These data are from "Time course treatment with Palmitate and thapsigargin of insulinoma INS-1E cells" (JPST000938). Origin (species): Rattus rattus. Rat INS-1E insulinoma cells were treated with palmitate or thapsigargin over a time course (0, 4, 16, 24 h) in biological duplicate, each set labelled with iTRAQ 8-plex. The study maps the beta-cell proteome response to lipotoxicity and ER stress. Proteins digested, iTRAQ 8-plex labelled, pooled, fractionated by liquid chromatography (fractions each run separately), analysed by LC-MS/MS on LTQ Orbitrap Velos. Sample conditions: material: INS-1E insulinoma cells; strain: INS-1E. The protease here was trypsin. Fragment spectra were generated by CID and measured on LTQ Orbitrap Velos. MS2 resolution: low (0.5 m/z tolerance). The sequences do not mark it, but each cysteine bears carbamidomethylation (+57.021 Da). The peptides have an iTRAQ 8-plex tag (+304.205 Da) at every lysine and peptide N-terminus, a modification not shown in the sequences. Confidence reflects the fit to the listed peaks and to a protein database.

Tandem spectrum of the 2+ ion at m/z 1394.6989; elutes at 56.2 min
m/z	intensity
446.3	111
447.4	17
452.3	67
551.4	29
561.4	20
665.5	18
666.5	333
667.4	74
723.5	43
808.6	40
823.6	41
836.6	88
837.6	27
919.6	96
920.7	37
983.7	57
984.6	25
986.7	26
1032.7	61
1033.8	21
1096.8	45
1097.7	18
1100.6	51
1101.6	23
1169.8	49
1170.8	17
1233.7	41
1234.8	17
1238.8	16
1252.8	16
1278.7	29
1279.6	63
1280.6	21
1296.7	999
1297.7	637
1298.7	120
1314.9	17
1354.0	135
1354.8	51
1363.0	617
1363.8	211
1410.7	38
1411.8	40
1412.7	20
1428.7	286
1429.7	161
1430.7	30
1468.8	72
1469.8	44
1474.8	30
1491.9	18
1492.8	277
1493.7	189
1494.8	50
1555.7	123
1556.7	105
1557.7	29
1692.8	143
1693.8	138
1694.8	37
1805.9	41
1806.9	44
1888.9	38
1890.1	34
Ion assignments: 446.3 y(4)+; 561.4 y(5)+ +D; 823.6 y(7)+ +YV; 986.7 y(8)+ +Y; 1100.6 y(9)+ +N; 1296.7 y(11)+ +PV; 1411.8 y(12)+ +D; 1468.8 y(13)+ +G; 1555.7 y(14)+ +S; 1692.8 y(15)+ +H; 1805.9 y(16)+ +I; 452.3 b(1)+ +F; 551.4 b(2)+ +V; 666.5 b(3)+ +D; 723.5 b(4)+ +G; 836.6 b(5)+ +L; 983.7 b(6)+ +M[Oxidation]; 1096.8 b(7)+ +I; 1233.7 b(8)+ +H; 1492.8 b(11)+ +SGD; 1278.7 y(11)-H2O+; 1279.6 y(11)-NH3+; 1474.8 b(11)-H2O+; 808.6 a(5)+; 447.4 y(4)+ M+1; 667.4 b(3)+ M+1; 837.6 b(5)+ M+1; 984.6 b(6)+ M+1; 1097.7 b(7)+ M+1; 1101.6 y(9)+ M+1; 1234.8 b(8)+ M+1; 1280.6 y(11)-NH3+ M+1; 1297.7 y(11)+ M+1; 1412.7 y(12)+ M+1; 1469.8 y(13)+ M+1; 1493.7 b(11)+ M+1; 1556.7 y(14)+ M+1; 1693.8 y(15)+ M+1; 1806.9 y(16)+ M+1
Possible identities: {"FVDGLM[Oxidation]IHSGDPVNYYVDTAVR": "99%"}
PTMs: oxidation on M6
Molecular formula: C118[13C]7H190N31[15N]O38S
Calculated mass: 2787.3845 Da
Bond coverage: 16 of 21
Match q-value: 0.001
Precursor neutral mass: 2787.383 Da